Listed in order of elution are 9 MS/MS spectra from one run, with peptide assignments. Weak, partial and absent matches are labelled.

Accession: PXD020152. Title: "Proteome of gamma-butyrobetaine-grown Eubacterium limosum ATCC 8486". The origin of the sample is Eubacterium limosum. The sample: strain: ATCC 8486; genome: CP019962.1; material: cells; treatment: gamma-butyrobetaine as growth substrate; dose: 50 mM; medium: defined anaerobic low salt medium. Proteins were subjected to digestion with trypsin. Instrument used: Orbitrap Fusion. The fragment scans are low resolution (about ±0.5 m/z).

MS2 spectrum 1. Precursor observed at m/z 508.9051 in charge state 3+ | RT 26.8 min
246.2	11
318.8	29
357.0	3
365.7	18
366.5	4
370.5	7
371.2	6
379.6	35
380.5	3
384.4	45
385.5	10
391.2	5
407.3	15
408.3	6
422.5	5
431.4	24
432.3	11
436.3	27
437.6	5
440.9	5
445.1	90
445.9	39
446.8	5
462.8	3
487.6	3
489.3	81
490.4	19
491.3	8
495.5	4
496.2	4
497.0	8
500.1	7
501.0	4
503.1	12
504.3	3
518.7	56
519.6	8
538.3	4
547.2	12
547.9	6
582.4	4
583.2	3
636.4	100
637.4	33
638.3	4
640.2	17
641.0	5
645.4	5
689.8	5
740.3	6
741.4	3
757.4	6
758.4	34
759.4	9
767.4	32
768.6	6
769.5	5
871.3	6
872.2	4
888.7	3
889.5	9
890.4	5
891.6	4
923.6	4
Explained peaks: y2 +VK 246.2; y4 +AD 432.3; y5 +G 489.3; y6 +F 636.4; y6^2 318.8; y7 +M 767.4; y7^2 384.4; y8^2 +I 440.9; b5 645.4; b6 +I 758.4; b6^2 379.6; b7 +M 889.5; b7^2 445.1; b8^2 +F 518.7; b9^2 +G 547.2; b11^2 +AD 640.2; b7-H2O^2 436.3; p-H2O^3 503.1; y5 isotope 490.4; y6 isotope 637.4; b6 isotope 759.4; y7 isotope 768.6; b7 isotope 890.4
Proposed peptide: ERN(+0.98)DEIMFGADVK
Conf.: 0.90
Close rivals: none
Calculated monoisotopic mass: 1523.6926 Da
Bonds covered: 6 of 12
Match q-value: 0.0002
Stretches of unproven order: E1-E5, A10-D11, V12-K13

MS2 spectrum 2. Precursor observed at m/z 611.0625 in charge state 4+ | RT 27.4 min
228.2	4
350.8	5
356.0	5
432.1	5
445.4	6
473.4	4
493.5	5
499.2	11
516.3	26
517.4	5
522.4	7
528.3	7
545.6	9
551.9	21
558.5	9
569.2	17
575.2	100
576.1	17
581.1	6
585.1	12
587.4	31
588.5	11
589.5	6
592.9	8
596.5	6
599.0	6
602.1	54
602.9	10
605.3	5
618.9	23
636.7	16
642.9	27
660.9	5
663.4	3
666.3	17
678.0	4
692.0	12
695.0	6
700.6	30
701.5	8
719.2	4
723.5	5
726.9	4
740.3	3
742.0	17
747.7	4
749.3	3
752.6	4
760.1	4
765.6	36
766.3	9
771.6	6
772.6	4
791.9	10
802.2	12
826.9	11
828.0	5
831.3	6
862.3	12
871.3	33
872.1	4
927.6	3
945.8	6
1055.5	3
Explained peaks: y4 445.4; y5 +A 516.3; y6 +A 587.4; y7 +I 700.6; b2 +KV 228.2; b13^2 692.0; b15^2 +LS 791.9; b17^2 +SA 871.3; b18^3 +I 618.9; b20^3 +AA 666.3; b22^3 +NL 742.0; b23^3 +A 765.6; y5-NH3 or b14^3 499.2; y5 isotope 517.4; y6 isotope 588.5; y7 isotope 701.5
Proposed peptide: KVDNPNTHGTGC(+57.02)TLSSAIAANLAK isolated at M+1
Conf.: 0.99
Close rivals: none
Calculated monoisotopic mass: 2439.2176 Da
Bonds covered: 9 of 23
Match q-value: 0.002
Stretches of unproven order: K1-V2, D3-T13, L14-S15, S16-A17, N21-L22

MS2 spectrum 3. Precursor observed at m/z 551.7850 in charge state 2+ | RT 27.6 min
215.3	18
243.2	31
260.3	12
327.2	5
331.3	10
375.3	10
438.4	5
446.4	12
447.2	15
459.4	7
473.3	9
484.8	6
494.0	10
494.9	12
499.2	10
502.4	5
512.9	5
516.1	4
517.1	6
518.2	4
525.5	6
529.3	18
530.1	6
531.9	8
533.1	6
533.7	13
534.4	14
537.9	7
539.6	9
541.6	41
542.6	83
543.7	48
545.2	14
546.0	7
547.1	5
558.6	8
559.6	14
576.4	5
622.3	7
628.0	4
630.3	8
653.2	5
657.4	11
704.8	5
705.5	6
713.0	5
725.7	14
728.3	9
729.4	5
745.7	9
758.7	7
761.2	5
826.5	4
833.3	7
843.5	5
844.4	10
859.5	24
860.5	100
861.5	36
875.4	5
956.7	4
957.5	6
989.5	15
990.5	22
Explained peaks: y2 +LK 260.3; y3 +N(+0.98) 375.3; y4 +A 446.4; y6 +AL 630.3; y8 +DD 860.5; y9 +E 989.5; b2 +IE 243.2; b4 +DD 473.3; b6 +AL 657.4; b7 +A 728.3; p-H2O^2 542.6; b7 isotope 729.4; y8 isotope 861.5
Proposed peptide: IEDDALAN(+0.98)LK
Conf.: 0.98
Close rivals: none
Calculated monoisotopic mass: 1101.5554 Da
Bonds covered: 6 of 9
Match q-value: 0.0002
Stretches of unproven order: A5-L6, L9-K10

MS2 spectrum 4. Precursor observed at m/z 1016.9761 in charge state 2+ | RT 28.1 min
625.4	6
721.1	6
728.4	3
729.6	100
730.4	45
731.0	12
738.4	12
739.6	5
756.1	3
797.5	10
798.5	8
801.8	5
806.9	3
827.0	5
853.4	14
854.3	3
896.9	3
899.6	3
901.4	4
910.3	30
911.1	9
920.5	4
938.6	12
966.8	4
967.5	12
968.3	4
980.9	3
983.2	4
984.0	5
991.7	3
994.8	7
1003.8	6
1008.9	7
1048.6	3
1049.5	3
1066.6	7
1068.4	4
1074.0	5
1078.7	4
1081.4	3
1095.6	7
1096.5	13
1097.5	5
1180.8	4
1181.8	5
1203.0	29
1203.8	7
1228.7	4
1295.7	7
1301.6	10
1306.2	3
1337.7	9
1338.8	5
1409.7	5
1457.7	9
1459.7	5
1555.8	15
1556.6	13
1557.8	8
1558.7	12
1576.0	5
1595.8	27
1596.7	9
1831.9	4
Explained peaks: y8 738.4; y9 +N(+0.98) 853.4; y10 +N 967.5; y11 +Q 1095.6; y13 +EI 1337.7; y18^2 910.3; b6 625.4; b9 +AEI 938.6; b10 +Q 1066.6; b11 +N 1180.8; b12 +N(+0.98) 1295.7; b14 +GG 1409.7; b9-H2O 920.5; b10-H2O 1048.6; a8 797.5; y9 isotope 854.3; y10 isotope 968.3; y13 isotope 1338.8
Proposed peptide: LTPEAIAEIQNN(+0.98)GGDSSMGK
Conf.: 0.90
Close rivals: none
Calculated monoisotopic mass: 2031.9419 Da
Bonds covered: 8 of 19
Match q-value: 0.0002
Stretches of unproven order: L1-T2, P3-I6, E8-I9, D15-K20

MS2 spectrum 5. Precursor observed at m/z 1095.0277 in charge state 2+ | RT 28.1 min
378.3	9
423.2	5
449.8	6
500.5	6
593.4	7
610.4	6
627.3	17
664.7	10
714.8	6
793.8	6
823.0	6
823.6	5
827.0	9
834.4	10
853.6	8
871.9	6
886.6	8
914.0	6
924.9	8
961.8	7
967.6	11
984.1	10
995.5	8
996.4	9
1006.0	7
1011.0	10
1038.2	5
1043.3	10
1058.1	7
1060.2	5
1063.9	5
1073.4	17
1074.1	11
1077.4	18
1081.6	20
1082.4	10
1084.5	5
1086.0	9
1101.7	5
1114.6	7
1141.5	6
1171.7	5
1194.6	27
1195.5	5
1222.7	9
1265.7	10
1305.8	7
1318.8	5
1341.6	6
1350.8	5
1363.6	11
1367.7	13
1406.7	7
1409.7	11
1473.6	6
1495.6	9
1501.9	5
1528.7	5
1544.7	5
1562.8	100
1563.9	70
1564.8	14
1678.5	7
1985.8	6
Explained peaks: y4 378.3; y11 1081.6; y12 +I 1194.6; y13 +A 1265.7; y16 +PVT 1562.8; b6 627.3; b8 +PV 823.6; b10 +TA 995.5; b12 +IN 1222.7; b20 1985.8; y9-H2O 834.4; y16-H2O 1544.7; b6-NH3 610.4; b14-H2O 1406.7; a5 500.5; y10 or a10 967.6; p-H2O^2 1086.0; y12 isotope 1195.5; y16 isotope 1563.9
Proposed peptide: AVENNVPVTAINN(+0.98)SWGGSSSGK
Conf.: 0.60
Close rivals: none

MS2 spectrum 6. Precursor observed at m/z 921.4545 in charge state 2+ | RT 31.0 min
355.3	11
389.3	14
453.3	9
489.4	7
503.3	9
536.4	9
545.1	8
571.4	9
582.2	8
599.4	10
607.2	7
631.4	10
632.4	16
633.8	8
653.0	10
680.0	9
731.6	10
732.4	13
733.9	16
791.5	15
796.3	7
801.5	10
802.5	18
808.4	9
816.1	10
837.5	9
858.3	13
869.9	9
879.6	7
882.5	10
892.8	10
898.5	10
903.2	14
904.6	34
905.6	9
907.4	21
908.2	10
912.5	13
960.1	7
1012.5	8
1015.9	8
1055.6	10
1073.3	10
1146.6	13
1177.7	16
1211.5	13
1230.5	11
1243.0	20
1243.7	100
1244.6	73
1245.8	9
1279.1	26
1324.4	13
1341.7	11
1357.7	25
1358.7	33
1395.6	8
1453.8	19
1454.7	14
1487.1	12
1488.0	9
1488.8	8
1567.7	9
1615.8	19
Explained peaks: y3 +LEK 389.3; y5 +Q(+0.98)I 631.4; y7 +AV 801.5; y10 +DDD 1146.6; y11 +P 1243.7; y12 +N 1357.7; y14 +EE 1615.8; y14^2 808.4; b5 599.4; b11 1211.5; b13 +Q(+0.98)I 1453.8; a5 571.4; p-H2O^2 912.5; y11 isotope 1244.6; b13 isotope 1454.7
Proposed peptide: LIEENPDDDAVQ(+0.98)ILEK
Conf.: 0.80
Close rivals: none

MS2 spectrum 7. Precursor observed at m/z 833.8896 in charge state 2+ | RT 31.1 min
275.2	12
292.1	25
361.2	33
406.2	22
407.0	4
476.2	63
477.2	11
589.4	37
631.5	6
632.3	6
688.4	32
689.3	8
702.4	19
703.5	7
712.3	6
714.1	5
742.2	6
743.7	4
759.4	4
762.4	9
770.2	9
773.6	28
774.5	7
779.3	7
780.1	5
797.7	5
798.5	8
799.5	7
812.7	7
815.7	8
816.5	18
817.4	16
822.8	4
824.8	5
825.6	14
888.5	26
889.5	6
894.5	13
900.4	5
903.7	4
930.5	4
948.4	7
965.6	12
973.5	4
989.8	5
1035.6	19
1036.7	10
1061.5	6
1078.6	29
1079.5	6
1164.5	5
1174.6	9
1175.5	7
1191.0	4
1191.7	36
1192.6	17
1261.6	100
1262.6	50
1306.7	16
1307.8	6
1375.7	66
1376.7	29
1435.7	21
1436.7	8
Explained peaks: y3 +EGR 361.2; y4 +N(+0.98) 476.2; y5 +L 589.4; y6 +L 702.4; y7 +A 773.6; y8 +D 888.5; y9 +F 1035.6; y10 +E 1164.5; y11 +P 1261.6; y11^2 631.5; y12 +N 1375.7; y12^2 688.4; b2 +YQ 292.1; b3 +N 406.2; b5 +PE 632.3; b6 +F 779.3; b7 +D 894.5; b8 +A 965.6; b9 +L 1078.6; b10 +L 1191.7; b11 +N(+0.98) 1306.7; b12 +E 1435.7; b2-NH3 275.2; b6-NH3 762.4; b8-NH3 948.4; b9-NH3 1061.5; b10-NH3 1174.6; y4 isotope 477.2; y6 isotope 703.5; y7 isotope 774.5; y8 isotope 889.5; y9 isotope 1036.7; b9 isotope 1079.5; b10-NH3 isotope 1175.5; b10 isotope 1192.6; y11 isotope 1262.6; b11 isotope 1307.8; y12 isotope 1376.7; b12 isotope 1436.7
Proposed peptide: YQNPEFDALLN(+0.98)EGR
Conf.: 0.98
Close rivals: none
Calculated monoisotopic mass: 1665.7635 Da
Bonds covered: 11 of 13
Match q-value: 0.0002
Stretches of unproven order: Y1-Q2, G13-R14

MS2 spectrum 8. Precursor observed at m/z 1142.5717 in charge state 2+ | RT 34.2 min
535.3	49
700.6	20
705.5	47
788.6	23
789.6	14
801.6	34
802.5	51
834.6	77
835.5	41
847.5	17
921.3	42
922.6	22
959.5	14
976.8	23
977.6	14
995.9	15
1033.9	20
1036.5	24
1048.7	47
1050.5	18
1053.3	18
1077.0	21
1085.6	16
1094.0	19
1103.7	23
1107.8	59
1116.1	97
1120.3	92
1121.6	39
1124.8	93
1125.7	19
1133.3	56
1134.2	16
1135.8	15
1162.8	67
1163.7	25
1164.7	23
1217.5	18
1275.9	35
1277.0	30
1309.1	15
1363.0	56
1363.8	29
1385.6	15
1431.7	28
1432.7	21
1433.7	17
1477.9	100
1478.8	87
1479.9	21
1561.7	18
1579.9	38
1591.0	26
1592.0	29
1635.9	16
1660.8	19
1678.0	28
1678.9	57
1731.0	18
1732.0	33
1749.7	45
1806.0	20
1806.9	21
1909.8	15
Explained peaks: y7 705.5; y8 +E 834.6; y10 +TI 1048.7; y11 +N 1162.8; y12 +L 1275.9; y13 +S 1363.0; y14 +D 1477.9; y15 +L 1591.0; y16 +S 1678.0; y18 +GA 1806.0; b12 1121.6; b17 1635.9; b9-H2O 788.6; b12-H2O 1103.7; b15-H2O 1431.7; b6 or y5 535.3; b18-H2O or y17-H2O 1731.0; b18-NH3 or y17-NH3 1732.0; p-H2O^2 1133.3; b9-H2O isotope 789.6; y8 isotope 835.5; y11 isotope 1163.7; y12 isotope 1277.0; y13 isotope 1363.8; b15-H2O isotope 1432.7; y14 isotope 1478.8; y15 isotope 1592.0; y18 isotope 1806.9
Proposed peptide: FASATGASLDSLNTIEGLTDTAK isolated at M+1
Conf.: 0.98
Close rivals: none
Calculated monoisotopic mass: 2282.1278 Da
Bonds covered: 11 of 22
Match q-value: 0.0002
Stretches of unproven order: F1-T5, G6-A7, T14-I15, L18-K23

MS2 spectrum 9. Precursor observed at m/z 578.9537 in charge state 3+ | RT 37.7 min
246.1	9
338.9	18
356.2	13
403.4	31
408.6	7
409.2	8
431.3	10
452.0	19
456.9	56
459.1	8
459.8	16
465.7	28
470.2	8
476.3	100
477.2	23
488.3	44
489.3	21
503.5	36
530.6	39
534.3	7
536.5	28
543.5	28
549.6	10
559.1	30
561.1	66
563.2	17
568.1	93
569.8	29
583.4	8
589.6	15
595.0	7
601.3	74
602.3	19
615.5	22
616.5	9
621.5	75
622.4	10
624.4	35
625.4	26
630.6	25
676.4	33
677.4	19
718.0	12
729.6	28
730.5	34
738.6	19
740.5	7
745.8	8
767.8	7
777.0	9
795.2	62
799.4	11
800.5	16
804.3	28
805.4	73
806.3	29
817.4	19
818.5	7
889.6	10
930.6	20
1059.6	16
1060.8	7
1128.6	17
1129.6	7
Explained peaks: y2 +VK 246.1; y4 +N(+0.98)D 476.3; y6 +SL 676.4; y6^2 338.9; y7 +E 805.4; y7^2 403.4; y8^2 +I 459.8; y9^2 +S 503.5; y10^2 +E 568.1; y11^2 +I 624.4; y13^2 +DI 738.6; y14^2 +M 804.3; b5 488.3; b6 +I 601.3; b7 +E 730.5; b8 +S 817.4; b8^2 409.2; b9 +I 930.6; b9^2 465.7; b10 +E 1059.6; b10^2 530.6; b12^2 +SL 630.6; b15^2 +N(+0.98)DV 795.2; y11-H2O^2 615.5; b6-H2O 583.4; b8-H2O 799.4; b9-H2O^2 456.9; b11-H2O 1128.6; b12-H2O^2 621.5; y4 isotope 477.2; b6 isotope 602.3; y6 isotope 677.4; y7 isotope 806.3; b8 isotope 818.5; b11-H2O isotope 1129.6
Proposed peptide: GAMDIIESIESLN(+0.98)DVK
Conf.: 0.95
Close rivals: none
Calculated monoisotopic mass: 1733.8393 Da
Bonds covered: 11 of 15
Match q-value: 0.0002
Stretches of unproven order: G1-A2, D4-I5, S11-L12, N13-D14